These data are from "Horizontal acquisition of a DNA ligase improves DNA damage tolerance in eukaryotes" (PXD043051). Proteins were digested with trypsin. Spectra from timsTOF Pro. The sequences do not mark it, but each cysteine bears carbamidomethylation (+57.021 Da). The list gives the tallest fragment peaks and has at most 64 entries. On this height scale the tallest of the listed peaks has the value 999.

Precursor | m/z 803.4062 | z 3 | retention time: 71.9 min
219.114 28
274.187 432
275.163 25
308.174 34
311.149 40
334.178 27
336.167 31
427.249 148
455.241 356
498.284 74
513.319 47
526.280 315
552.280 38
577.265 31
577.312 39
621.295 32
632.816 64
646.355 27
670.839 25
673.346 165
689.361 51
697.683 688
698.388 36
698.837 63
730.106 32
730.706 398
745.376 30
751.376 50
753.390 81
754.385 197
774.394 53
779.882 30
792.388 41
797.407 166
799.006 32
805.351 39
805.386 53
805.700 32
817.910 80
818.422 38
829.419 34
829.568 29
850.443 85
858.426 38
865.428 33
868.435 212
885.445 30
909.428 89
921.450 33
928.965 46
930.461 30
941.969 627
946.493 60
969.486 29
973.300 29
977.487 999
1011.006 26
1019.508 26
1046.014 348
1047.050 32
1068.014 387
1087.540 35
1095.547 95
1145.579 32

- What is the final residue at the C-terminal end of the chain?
  Residue: arginine (R).

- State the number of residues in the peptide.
  It has 20 residues.

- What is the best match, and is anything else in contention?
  {"FAVHAFTEQIREEVAQYDVR": 0.99}

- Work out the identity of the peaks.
  274.187  y2
552.280  y4
751.376  y6
850.443  y7
632.816  y10²⁺
689.361  y11²⁺
753.390  y12²⁺
817.910  y13²⁺
868.435  y14²⁺
941.969  y15²⁺
977.487  y16²⁺
1046.014  y17²⁺
697.683  y17³⁺
1095.547  y18²⁺
730.706  y18³⁺
754.385  y19³⁺
219.114  b2
455.241  b4
526.280  b5
673.346  b6
774.394  b7
779.882  b13²⁺
829.419  b14²⁺
928.965  b16²⁺
1068.014  b18²⁺
498.284  a5
797.407  precursor-H2O³⁺
308.174  AVH internal